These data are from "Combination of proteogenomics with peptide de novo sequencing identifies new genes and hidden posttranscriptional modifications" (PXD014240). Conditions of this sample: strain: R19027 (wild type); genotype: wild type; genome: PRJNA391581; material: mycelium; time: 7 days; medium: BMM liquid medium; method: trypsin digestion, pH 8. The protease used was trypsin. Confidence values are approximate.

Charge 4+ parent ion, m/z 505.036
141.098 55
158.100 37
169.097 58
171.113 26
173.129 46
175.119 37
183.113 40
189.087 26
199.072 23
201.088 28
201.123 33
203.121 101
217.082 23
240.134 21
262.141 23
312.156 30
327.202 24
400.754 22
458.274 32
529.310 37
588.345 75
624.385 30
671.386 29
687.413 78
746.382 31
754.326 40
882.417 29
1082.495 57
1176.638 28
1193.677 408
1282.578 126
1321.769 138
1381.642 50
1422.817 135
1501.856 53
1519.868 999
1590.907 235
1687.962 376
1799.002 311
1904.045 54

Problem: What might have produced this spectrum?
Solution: LSEPAPTKPTQSRPAPAIR, confident

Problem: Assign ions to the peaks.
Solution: 169.10 -> PA internal; 173.13 -> a2; 175.12 -> y1; 183.11 -> b2-H2O; 189.09 -> SE-CO internal; 199.07 -> SE-H2O internal; 201.12 -> b2; 217.08 -> SE internal; 240.13 -> APA internal; 312.16 -> b3-H2O; 327.20 -> PTK internal; 624.39 -> y6; 1193.68 -> y11; 1321.77 -> y12; 1422.82 -> y13; 1501.86 -> y14-H2O; 1519.87 -> y14; 1590.91 -> y15; 1687.96 -> y16; 1799.00 -> y17-H2O; 1904.05 -> y18
Apparently also in the isolation window: MVAEAEKYAEEDK, charge 3, m/z 504.90; its peaks: 262.14 -> y2; 754.33 -> y6; 882.42 -> y7; 1082.50 -> y9; 1282.58 -> y11; 1381.64 -> y12